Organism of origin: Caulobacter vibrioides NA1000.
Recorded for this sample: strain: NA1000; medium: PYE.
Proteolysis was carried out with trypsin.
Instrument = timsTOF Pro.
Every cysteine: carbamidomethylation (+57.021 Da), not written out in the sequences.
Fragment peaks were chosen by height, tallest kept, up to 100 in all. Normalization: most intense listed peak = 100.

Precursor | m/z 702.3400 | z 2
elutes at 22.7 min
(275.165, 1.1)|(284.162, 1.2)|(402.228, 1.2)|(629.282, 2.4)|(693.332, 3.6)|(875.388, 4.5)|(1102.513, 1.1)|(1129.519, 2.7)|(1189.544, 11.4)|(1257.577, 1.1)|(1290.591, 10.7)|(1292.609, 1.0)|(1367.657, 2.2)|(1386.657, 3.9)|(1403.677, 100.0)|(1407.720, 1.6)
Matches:
- ITSGAVTGGFSEQK, carrying a sodium ion in place of a proton (+21.982 Da) at an undetermined site - 40%
- something unlisted - 60%
Fragment ions: y8 = 875.388, y11 +GAV = 1102.513, y12 +S = 1189.544, y13 +T = 1290.591, b12 = 1129.519, b13 +Q = 1257.577, b3-H2O = 284.162, p-H2O++ = 693.332, p = 1403.677